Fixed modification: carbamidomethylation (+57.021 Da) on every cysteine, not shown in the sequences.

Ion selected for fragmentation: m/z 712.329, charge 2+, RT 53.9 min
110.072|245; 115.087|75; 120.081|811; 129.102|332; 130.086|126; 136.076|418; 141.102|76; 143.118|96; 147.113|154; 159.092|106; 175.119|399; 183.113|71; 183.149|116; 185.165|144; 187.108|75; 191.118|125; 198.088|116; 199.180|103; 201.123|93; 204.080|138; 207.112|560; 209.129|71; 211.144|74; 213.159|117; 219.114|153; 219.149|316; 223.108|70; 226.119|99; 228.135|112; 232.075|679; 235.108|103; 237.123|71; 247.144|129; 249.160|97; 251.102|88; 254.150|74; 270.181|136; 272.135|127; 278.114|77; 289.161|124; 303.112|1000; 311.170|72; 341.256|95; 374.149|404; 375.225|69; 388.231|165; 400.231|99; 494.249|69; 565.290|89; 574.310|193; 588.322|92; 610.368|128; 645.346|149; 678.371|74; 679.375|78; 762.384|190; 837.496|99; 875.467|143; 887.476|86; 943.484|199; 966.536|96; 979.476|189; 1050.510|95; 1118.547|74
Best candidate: [+43.0058]-GMAAAGNYAWVNR - 90%
Modified residues: carbamylation on the N-terminus
Explained intensity: 38%
Bond coverage: 9 of 12
From protein: RNA-splicing ligase RtcB homolog (RTCB, Q9Y3I0)
Location: 309-321
Taxon: Homo sapiens
Marked peaks:
136.076 → immonium Y
159.092 → immonium W
175.119 → y1
204.080 → a2
232.075 → b2
272.135 → y2-NH3
289.161 → y2
303.112 → b3
374.149 → b4
388.231 → y3
574.310 → y4
645.346 → y5
979.476 → y8
1050.510 → y9

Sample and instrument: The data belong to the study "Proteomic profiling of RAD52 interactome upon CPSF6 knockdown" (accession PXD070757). Sample from Homo sapiens. Experimental condition: strain: HEK293T; material: cells; genotype: control shRNA; treatment: RAD52-FLAG bait; extract: anti-FLAG immunoprecipitation. The peptides come from proteins digested with trypsin. Acquired on Q Exactive with HCD.